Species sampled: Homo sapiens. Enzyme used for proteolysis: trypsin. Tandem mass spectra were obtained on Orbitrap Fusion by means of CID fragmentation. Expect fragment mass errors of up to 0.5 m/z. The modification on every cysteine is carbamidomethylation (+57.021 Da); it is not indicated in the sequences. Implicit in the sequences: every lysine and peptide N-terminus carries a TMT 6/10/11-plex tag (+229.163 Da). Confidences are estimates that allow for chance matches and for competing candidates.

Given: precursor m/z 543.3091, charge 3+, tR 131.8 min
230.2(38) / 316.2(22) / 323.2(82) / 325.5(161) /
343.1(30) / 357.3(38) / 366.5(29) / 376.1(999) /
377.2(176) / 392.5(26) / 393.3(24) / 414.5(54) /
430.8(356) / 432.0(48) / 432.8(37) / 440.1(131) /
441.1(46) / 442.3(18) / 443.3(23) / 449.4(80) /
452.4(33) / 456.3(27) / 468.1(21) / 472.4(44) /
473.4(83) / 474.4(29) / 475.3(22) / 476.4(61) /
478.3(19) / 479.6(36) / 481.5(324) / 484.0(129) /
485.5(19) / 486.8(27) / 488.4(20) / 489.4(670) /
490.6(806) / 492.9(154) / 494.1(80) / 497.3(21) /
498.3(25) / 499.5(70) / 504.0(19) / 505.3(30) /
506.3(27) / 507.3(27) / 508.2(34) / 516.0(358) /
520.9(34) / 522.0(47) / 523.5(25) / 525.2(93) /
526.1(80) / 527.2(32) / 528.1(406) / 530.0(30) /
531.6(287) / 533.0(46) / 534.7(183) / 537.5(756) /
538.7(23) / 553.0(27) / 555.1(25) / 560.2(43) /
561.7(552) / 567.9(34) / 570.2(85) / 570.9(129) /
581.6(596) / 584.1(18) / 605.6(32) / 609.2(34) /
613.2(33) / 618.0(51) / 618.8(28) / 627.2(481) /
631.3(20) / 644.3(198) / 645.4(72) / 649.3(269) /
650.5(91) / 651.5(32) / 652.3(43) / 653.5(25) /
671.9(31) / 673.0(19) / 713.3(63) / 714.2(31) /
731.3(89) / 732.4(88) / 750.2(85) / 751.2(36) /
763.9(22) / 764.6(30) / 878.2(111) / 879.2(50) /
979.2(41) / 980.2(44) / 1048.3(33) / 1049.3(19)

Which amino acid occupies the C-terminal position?
Lysine [K].

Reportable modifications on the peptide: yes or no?
The answer is no.

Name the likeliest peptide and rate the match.
1) SDVISFTCLK [99%]

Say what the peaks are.
y1 = 376.1, y2 = 489.4, y3 = 649.3, y4 = 750.2, y5^2 = 449.4, y6^2 = 492.9, b4 = 644.3, b5 = 731.3, b6 = 878.2, b7^2 = 490.6, b8^2 = 570.2, b9^2 = 627.2, b6-H2O^2 = 430.8, b6^2 or y5-H2O^2 = 440.1, p-H2O^3 = 537.5, y1 M+1 = 377.2, b4 M+1 = 645.4, y3 M+1 = 650.5, y4 M+1 = 751.2, b6 M+1 = 879.2

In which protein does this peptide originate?
Activity-dependent neuroprotector homeobox protein 2 (ADNP2, Q6IQ32), residues 150 to 159.

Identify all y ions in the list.
y1, y2, y3, y4, y5 and y6.

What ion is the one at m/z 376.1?
m/z 376.1: y1, the last residue (K), charge 1+.